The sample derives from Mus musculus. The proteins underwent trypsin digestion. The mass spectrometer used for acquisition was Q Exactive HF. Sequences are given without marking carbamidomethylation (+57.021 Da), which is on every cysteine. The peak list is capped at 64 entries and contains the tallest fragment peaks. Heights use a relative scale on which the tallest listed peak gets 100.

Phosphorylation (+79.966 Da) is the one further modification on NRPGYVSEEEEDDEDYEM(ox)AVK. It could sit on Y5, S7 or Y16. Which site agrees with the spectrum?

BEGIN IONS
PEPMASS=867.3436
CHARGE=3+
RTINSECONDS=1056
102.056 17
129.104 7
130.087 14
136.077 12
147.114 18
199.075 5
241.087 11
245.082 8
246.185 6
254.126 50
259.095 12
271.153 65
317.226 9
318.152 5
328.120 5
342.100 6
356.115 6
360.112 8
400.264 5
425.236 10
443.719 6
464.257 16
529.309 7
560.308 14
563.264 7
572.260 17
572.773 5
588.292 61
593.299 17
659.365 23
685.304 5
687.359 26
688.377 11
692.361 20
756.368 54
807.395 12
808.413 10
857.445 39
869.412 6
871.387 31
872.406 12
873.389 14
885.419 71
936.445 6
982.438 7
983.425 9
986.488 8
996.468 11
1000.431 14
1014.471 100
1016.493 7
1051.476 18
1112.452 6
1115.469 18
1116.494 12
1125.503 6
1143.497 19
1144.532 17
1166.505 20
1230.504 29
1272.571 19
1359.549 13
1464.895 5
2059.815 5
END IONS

The signal assigned to b5 at 588.292 and b6 at 687.359 is compatible with S7 and not with Y5. y7 at 871.387, y9 at 1115.469 and y10 at 1230.504 can be matched with the modification on S7, but not with it on Y16. S7 is the modified position, so the peptide reads NRPGYVS(ph)EEEEDDEDYEM(ox)AVK.

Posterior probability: 99%
Explained peaks:
imm(E): 102.056
y1-18: 129.104
y1-17: 130.087
imm(Y): 136.077
y1: 147.114
y2: 246.185
b2-17: 254.126
internal EE: 259.095
b2: 271.153
y3: 317.226
internal M(ox)AV: 318.152
b4: 425.236
y4: 464.257
b10-98^2: 572.260
b5: 588.292
y5: 593.299
a6: 659.365
b6: 687.359
y6: 756.368
y7-64: 807.395
y7: 871.387
b8-98: 885.419
y8-18: 982.438
b8: 983.425
y8: 1000.431
b9-98: 1014.471
b9: 1112.452
y9: 1115.469
b10-98: 1143.497
y10: 1230.504
b11-98: 1272.571
y11: 1359.549